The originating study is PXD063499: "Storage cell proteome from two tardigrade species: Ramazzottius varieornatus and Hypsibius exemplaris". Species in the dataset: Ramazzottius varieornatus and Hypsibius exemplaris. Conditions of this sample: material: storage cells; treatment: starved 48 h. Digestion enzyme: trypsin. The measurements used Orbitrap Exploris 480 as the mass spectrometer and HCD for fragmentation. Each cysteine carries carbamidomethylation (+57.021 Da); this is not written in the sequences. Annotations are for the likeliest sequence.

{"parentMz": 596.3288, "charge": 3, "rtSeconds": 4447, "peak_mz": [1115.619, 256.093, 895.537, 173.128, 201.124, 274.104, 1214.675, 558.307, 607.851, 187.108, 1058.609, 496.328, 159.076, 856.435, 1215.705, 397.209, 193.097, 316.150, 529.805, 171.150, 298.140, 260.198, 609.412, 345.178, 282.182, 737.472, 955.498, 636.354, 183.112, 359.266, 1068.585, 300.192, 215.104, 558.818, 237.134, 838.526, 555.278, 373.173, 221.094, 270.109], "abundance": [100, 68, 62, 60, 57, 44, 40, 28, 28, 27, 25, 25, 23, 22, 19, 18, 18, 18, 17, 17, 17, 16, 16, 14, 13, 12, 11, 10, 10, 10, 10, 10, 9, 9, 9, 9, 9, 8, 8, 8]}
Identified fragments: 159.076 -> b2, 173.128 -> int. VT-CO, 183.112 -> int. VT-H2O, 187.108 -> int. DV-CO, 193.097 -> int. GY-CO, 201.124 -> int. VT, 215.104 -> int. DV, 221.094 -> int. GY, 237.134 -> int. HV, 256.093 -> b3-H2O, 260.198 -> y2, 274.104 -> b3, 282.182 -> int. VTV-H2O, 298.140 -> int. TDV-H2O, 300.192 -> int. VTV, 316.150 -> int. TDV, 345.178 -> a4, 359.266 -> y3, 373.173 -> b4, 496.328 -> y4, 529.805 -> y9 2+, 555.278 -> b6-H2O, 558.307 -> y10 2+, 607.851 -> y11 2+, 609.412 -> y5, 737.472 -> y6, 838.526 -> y7, 895.537 -> y8, 1058.609 -> y9, 1115.619 -> y10, 1214.675 -> y11
Best match: GTDVTVVGYGTQIHVLK (near certain, 99%)
Modified residues: none
Calculated monoisotopic mass: 1785.9625 Da
Intensity explained: 87%
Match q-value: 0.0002
Protein match: 2-oxoisovalerate dehydrogenase subunit beta, mitochondrial (RvY_03861-1, A0A1D1USZ4)
Species: Ramazzottius varieornatus
Stretches of unproven order: G1-T2, T5-V6, L16-K17